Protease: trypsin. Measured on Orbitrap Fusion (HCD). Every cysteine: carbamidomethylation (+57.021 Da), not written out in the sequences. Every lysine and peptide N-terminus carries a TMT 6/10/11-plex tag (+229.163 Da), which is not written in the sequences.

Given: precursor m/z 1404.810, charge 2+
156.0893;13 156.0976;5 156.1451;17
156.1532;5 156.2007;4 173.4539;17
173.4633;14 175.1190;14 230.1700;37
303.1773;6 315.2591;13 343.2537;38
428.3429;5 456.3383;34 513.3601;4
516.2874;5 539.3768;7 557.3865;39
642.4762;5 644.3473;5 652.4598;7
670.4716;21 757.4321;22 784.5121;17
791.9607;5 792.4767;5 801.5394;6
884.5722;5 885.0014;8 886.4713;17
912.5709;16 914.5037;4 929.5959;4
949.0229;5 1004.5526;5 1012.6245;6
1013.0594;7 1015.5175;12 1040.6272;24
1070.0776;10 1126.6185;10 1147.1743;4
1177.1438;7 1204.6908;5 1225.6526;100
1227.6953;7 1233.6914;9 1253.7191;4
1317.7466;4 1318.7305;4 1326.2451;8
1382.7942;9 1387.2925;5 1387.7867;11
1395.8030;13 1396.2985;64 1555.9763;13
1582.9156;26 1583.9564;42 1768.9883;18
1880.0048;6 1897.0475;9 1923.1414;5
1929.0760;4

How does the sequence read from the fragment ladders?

The precursor is at m/z 1404.810, its charge is 2+, and its neutral mass is 2807.605 Da.

Reading from the C-terminal end, the y series starts at water plus a proton (19.018):
y1 175.1190: +156.1012 = R
y2 303.1773: +128.0583 = Q
y4 516.2874: +213.1101 = tentatively G + R, or N + V, order unknown
y5 644.3473: +128.0599 = Q
y6 757.4321: +113.0848 = L/I
y7 886.4713: +129.0392 = E
y8 1015.5175: +129.0462 = E
y10 1225.6526: +210.1351 = tentatively L/I + P, order unknown
y11 1582.9156: +357.2630 = K(+229.16)
y12 1768.9883: +186.0727 = W
y13 1897.0475: +128.0592 = Q
Step from the last y ion to MH+: 911.57 = an open gap

b series, N-terminal end first, starting from the mass of a proton (1.007):
b1 343.2537: +342.2464 = L/I with the terminal +229.16
b2 456.3383: +113.0846 = L/I
b3 557.3865: +101.0482 = T
b4 670.4716: +113.0851 = L/I
b5 784.5121: +114.0405 = N
b6 912.5709: +128.0588 = Q
b7 1040.6272: +128.0563 = Q
b9 1583.9564: +543.3292 = tentatively K(+229.16) + W, order unknown
b(n) 1923.1414: +339.1850 = an open gap

These singly charged ions give only part of the sequence: LLTLNQQWK[gap 210.1351]EELQ[gap 213.1101]QR. I and L are not distinguished.

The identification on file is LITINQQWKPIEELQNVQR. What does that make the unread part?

Gap 210.1351 -> PI (210.137)
Gap 213.1101 -> NV (213.111)
The whole peptide comes to 2807.606 Da, against 2807.605 measured.

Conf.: almost certain, 99%
Assignments: 1225.6526 = y10 | 1396.2985 = precursor-17^2+ | 1583.9564 = b9 | 557.3865 = b3 | 343.2537 = b1 | 230.1700 = intact tag | 456.3383 = b2 | 1582.9156 = y11 | 1040.6272 = b7 | 757.4321 = y6 | 670.4716 = b4 | 1768.9883 = y12 | 784.5121 = b5 | 886.4713 = y7 | 912.5709 = b6 | 175.1190 = y1 | 315.2591 = a1 | 1395.8030 = precursor-18^2+ | 1555.9763 = a9 | 1015.5175 = y8 | 1126.6185 = y16^2+ | 1070.0776 = y15^2+ | 1233.6914 = y18^2+ | 1897.0475 = y13 | 885.0014 = y12^2+ | 652.4598 = b4-18 | 1177.1438 = y17^2+ | 539.3768 = b3-18 | 1013.0594 = y14^2+ | 303.1773 = y2 | 1880.0048 = y13-17 | 1004.5526 = y14-17^2+ | 791.9607 = y11^2+ | 428.3429 = a2 | 516.2874 = y4 | 644.3473 = y5 | 792.4767 = b9^2+ | 884.5722 = a6 | 949.0229 = y13^2+ | 642.4762 = a4 | 1923.1414 = b12 | 1317.7466 = b18^2+ | 1253.7191 = b17^2+ | 1147.1743 = b15^2+